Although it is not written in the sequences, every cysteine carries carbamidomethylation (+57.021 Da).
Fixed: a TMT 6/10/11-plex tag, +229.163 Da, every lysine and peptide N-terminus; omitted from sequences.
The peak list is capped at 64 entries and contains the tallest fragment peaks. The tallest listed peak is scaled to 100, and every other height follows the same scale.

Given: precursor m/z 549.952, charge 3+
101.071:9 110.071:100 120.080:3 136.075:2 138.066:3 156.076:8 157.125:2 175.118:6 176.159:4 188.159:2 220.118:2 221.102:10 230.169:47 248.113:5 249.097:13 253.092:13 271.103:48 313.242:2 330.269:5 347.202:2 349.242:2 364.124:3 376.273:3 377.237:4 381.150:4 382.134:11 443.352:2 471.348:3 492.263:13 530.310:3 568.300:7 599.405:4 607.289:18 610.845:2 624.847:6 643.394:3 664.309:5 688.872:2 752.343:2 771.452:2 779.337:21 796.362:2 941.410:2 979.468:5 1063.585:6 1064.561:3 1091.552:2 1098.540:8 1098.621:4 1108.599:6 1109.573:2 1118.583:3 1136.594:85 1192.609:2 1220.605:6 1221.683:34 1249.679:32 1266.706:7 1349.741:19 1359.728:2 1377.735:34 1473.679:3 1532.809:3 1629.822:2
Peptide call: FDDGDKIQHD (very high)
Mods: only the fixed ones
Elemental formula: C66[13C]8H112N16[15N]2O24
Calculated mass: 1646.8306 Da
Bond coverage: 8 of 9
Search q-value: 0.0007
Taxon: Nematostella vectensis
Observed mass: 1646.834 Da
Termini: one end was not made by the enzyme
Stretches of unproven order: H9-D10
Explained peaks: 101.071 [Imm-Q], 110.071 [Imm-H], 120.080 [Imm-F], 230.169 [whole tag], 248.113 [y4-NH3++], 253.092 [y2-H2O+], 271.103 [y2+], 349.242 [a1+], 377.237 [b1+], 381.150 [y3-H2O+], 382.134 [y3-NH3+], 443.352 [KI-CO internal], 471.348 [KI internal], 492.263 [b2+], 530.310 [GDK internal], 599.405 [KIQ internal], 607.289 [b3+], 643.394 [GDKI internal], 664.309 [b4+], 779.337 [b5+], 1108.599 [a6+], 1118.583 [b6-H2O+], 1136.594 [b6+], 1221.683 [a7+], 1249.679 [b7+], 1349.741 [a8+], 1359.728 [b8-H2O+], 1377.735 [b8+]

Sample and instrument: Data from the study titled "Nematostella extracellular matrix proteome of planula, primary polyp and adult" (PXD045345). The biological material was derived from Nematostella vectensis. Conditions of this sample: material: decellularized mesoglea (extracellular matrix). Protease for the digest: trypsin. Spectra were acquired on Q Exactive.